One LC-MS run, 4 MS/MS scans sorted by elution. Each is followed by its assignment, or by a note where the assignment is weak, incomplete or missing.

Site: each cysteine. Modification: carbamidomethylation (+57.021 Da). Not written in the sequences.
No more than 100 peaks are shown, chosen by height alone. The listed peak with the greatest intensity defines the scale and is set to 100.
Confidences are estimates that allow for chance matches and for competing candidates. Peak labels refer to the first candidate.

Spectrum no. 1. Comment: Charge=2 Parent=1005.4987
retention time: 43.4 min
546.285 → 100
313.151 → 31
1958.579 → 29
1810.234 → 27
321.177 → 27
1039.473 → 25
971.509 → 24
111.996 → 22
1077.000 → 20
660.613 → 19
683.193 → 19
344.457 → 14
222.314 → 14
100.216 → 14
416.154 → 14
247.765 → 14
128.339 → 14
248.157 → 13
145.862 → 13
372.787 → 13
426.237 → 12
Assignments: 321.177 = y3 +SSK, 546.285 = y5 +PQ, 971.509 = y9, 1039.473 = b9, 313.151 = internal PTN, 426.237 = internal PTNI
Interpretation: GWNNMHVTVPTNIPQSSK 60% / none of these 40%

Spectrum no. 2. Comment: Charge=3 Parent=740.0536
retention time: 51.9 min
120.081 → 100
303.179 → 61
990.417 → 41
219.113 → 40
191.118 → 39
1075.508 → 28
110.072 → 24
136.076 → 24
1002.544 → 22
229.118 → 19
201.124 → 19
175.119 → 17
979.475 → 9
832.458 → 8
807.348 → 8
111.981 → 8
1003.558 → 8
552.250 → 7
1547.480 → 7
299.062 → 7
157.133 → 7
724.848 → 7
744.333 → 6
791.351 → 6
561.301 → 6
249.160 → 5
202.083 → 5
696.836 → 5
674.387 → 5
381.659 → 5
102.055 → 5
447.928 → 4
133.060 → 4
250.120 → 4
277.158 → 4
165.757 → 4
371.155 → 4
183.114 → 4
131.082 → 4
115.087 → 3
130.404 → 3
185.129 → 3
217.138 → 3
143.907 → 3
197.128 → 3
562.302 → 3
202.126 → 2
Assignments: 175.119 = y1 +R, 561.301 = y5, 674.387 = y6 +L, 832.458 = y8 +SA, 1002.544 = y10 +GL, 229.118 = b2 +VE, 990.417 = b8, 552.250 = b9++ +I, 201.124 = a2, 102.055 = Imm-E, 110.072 = Imm-H, 202.126 = a2 isotope, 562.302 = y5 isotope
Interpretation: VEVNCHHNIIGLSALSAIDR 90%
Modified residues: only the fixed ones | Molecular formula: C94H156N30O30S | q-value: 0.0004

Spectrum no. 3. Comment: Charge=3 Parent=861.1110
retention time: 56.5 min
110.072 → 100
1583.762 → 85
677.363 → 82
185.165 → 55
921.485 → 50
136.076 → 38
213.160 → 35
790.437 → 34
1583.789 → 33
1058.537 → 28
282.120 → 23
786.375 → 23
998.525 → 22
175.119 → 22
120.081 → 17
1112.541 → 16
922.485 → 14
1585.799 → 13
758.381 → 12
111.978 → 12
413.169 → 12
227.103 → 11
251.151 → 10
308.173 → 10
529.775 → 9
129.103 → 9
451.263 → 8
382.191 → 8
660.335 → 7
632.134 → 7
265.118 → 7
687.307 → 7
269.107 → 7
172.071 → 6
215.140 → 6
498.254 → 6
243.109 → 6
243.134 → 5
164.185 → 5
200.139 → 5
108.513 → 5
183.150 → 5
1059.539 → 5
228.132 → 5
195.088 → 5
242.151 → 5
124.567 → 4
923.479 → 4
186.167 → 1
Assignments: 175.119 = y1 +R, 451.263 = y3 +LY, 677.363 = y5 +PE, 790.437 = y6 +I, 921.485 = y7 +M, 1058.537 = y8 +H, 529.775 = y8++, 1583.789 = y13, 213.160 = b2 +VI, 786.375 = b7, 998.525 = b9 +LV, 660.335 = y5-NH3, 185.165 = a2, 758.381 = a7, 195.088 = internal GH, 215.140 = internal IE-CO, 227.103 = internal PE, 243.134 = internal IE, 251.151 = internal HL, 269.107 = internal HM, 282.120 = internal SGH, 308.173 = internal GHL, 382.191 = internal IHM, 110.072 = Imm-H, 136.076 = Imm-Y, 186.167 = a2 isotope, 922.485 = y7 isotope, 1059.539 = y8 isotope
Interpretation: VIEYSGHLVPEEGIHMIPELYR 90%
Modified residues: none | Molecular formula: C118H181N29O34S | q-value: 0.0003

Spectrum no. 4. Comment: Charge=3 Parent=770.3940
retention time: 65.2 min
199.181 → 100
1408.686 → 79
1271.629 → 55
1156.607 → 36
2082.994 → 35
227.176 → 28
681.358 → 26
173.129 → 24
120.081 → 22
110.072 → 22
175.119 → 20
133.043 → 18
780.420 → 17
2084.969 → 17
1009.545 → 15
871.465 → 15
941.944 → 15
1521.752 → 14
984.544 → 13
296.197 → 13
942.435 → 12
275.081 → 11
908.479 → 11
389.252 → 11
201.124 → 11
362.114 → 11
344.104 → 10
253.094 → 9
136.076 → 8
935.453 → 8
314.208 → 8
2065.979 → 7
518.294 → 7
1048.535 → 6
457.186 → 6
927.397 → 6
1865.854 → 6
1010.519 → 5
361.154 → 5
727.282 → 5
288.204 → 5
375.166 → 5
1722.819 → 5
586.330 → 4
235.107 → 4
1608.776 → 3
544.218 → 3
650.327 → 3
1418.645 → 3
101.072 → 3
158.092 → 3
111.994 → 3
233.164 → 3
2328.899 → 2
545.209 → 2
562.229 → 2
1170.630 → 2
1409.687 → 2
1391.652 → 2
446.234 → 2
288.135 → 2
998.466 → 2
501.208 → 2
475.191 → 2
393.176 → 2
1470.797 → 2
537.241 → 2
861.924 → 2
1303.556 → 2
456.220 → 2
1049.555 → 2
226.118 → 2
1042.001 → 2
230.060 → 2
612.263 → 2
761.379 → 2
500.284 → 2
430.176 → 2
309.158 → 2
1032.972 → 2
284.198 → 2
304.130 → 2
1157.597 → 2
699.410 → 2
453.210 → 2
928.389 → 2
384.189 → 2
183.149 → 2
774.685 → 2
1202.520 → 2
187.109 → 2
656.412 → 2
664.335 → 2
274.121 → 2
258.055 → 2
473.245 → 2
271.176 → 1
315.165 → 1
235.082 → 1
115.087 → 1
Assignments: 175.119 = y1 +R, 288.204 = y2 +L, 389.252 = y3 +T, 518.294 = y4 +E, 681.358 = y5 +Y, 780.420 = y6 +V, 908.479 = y7 +Q, 1009.545 = y8 +T, 1156.607 = y9 +F, 1271.629 = y10 +D, 1408.686 = y11 +H, 1521.752 = y12 +L, 761.379 = y12++, 1608.776 = y13 +S, 1722.819 = y14 +N, 861.924 = y14++, 941.944 = y15++ +C, 2082.994 = y17 +SI, 1042.001 = y17++, 227.176 = b2 +II, 314.208 = b3 +S, 158.092 = y1-NH3, 271.176 = y2-NH3, 500.284 = y4-H2O, 664.335 = y5-NH3, 446.234 = y7-NH3++, 1391.652 = y11-NH3, 1865.854 = y15-NH3, 2065.979 = y17-NH3, 296.197 = b3-H2O, 199.181 = a2, 173.129 = internal IS-CO, 201.124 = internal IS, 253.094 = internal HD, 274.121 = internal IC, 275.081 = internal CN, 315.165 = internal NSL, 344.104 = internal CNS-H2O, 361.154 = internal SIC, 362.114 = internal CNS, 453.210 = internal SLHD, 501.208 = internal HDFT, 101.072 = Imm-Q, 110.072 = Imm-H, 120.081 = Imm-F, 133.043 = Imm-C(cam), 136.076 = Imm-Y, 1409.687 = y11 isotope
Interpretation: IISICNSLHDFTQVYETLR 99%
Modified residues: only the fixed ones | Molecular formula: C102H161N27O32S | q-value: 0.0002

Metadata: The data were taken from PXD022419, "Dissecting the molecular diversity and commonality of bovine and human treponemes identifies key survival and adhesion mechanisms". The sample: organism: Treponema pedis; material: cell pellet. Enzyme: trypsin. Measurements were performed with Q Exactive as the instrument.